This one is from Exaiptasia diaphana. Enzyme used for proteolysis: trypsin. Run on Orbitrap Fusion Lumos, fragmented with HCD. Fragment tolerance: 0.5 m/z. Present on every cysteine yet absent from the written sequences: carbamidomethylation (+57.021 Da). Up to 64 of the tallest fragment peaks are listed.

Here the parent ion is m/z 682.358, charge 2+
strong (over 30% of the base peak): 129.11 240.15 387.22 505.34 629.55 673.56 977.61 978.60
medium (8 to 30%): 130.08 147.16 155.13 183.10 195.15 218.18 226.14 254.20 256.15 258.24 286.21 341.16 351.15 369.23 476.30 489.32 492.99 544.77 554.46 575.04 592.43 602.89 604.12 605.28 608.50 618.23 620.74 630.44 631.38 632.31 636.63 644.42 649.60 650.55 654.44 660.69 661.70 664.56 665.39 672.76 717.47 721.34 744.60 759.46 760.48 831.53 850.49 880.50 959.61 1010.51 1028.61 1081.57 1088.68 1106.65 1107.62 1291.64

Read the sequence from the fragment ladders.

Converting the precursor at m/z 682.358 (2+) to neutral mass gives 1362.701 Da.

y fragments, read from the C-terminus, starting with one water and one proton (19.018):
y1 147.16: +128.14 = K/Q
y2 218.18: +71.02 = A
y4 476.30: +258.12 = tentatively E + E
y6 717.47: +241.17 = maybe K/Q + L/I; order not shown
y7 880.50: +163.03 = Y
y8 977.61: +97.11 = P
y9 1106.65: +129.04 = E
Last y ion to whole peptide (MH+): 257.06 = maybe A + W, or C(+57.02) + P, or E + K/Q, or R + T; order not shown

b-ion series, N-terminus onward, starting at 1.007 (a proton):
b2 258.24: +257.23 = maybe A + W, or C(+57.02) + P, or E + K/Q, or R + T; order not shown
b3 387.22: +128.98 = E
b? 760.48: +373.26 = an unassigned stretch

Between the cleavages of b 760.48 and y 717.47, by the precursor mass: 113.23 = L/I
Between the cleavages of b 760.48 and y 476.30, by the precursor mass: 127.94 = K/Q

That gives <gap 257.23>EPYL(K/Q)<gap 258.12>A(K/Q); these steps do not settle the rest. Read L as L or I.

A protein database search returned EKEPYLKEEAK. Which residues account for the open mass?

The gap of 257.23 is EK, calculated 257.138.
The gap of 258.12 is EE, calculated 258.085.
Calculated mass 1362.703 Da; observed 1362.701 Da.

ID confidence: 99%
Peak assignments: [(977.61, "y8"), (129.11, "y1-H2O"), (673.56, "parent-H2O++"), (240.15, "b2-H2O"), (978.60, "y8 13C"), (387.22, "b3"), (369.23, "b3-H2O"), (1106.65, "y9"), (147.16, "y1"), (258.24, "b2"), (717.47, "y6"), (489.32, "y8++"), (760.48, "b6"), (1107.62, "y9 13C"), (218.18, "y2"), (476.30, "y4"), (959.61, "y8-H2O"), (880.50, "y7")]